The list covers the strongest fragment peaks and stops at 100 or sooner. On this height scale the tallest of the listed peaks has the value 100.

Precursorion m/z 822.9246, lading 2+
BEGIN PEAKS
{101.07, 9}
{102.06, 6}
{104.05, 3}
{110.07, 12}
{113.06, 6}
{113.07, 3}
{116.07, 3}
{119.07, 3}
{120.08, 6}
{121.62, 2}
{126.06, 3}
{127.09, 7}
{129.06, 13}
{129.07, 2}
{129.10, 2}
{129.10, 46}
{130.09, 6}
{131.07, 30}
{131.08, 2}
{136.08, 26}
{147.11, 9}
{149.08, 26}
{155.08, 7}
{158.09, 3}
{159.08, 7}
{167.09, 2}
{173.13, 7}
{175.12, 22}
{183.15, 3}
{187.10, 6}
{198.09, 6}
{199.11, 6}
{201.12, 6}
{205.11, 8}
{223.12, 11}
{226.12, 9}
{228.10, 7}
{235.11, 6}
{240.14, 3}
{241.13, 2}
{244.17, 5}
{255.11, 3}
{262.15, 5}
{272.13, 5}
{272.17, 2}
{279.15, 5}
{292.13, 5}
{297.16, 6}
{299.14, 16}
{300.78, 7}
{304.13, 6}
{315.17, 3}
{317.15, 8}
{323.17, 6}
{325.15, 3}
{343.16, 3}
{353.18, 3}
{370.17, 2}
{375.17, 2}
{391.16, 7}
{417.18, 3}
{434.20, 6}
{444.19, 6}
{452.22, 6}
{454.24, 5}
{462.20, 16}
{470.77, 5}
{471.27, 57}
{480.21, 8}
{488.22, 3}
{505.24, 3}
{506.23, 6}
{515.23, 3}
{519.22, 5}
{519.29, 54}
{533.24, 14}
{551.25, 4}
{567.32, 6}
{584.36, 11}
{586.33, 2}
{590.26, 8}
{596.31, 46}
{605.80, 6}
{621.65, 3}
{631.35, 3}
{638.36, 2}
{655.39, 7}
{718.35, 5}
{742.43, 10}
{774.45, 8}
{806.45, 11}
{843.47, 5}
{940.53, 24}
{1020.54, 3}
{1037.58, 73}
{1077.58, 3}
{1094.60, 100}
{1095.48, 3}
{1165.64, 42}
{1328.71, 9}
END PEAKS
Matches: {"ASGTYAGPPTSALPAQR": 0.99}
Formula: C71H113N21O24 | Calculated mass: 1643.8267 Da | Intensity explained: 60% | Protein: Transcription factor Gibbin (AHDC1, Q5TGY3) | Location: 867-883 | Precursor neutral mass: 1643.835 Da
Fragment ions:
imm Q 101.07
internal-GP-CO 127.09
internal-AG 129.07
a_2 131.08
imm Y 136.08
internal-GP 155.08
y_1-NH3 158.09
b_2 159.08
y_1 175.12
b_3-H2O 198.09
internal-PT 199.11
internal-AGP 226.12
internal-YA 235.11
internal-YAG 292.13
internal-PAQ 297.16
b_4-H2O 299.14
b_4 317.15
internal-AGPP 323.17
internal-GPPT 353.18
a_5 452.22
y_4-NH3 454.24
b_5-H2O 462.20
y_9^2 470.77
y_4 471.27
b_5 480.21
y_10^2 519.29
b_6-H2O 533.24
b_6 551.25
internal-PPTSAL 567.32
y_5 584.36
b_7-H2O 590.26
y_6-NH3 638.36
y_6 655.39
y_7 742.43
y_8 843.47
y_9 940.53
y_10 1037.58
y_11-NH3 1077.58
y_11 1094.60
y_12 1165.64
y_13 1328.71

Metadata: The sample analysed here came from Homo sapiens. Experimental condition: treatment: BRG1 immunoprecipitation; extract: chromatin-bound proteins (RIME); method: Q Exactive HF, data-dependent MS2, label-free. The digest was prepared with trypsin. Peptide fragmentation: HCD.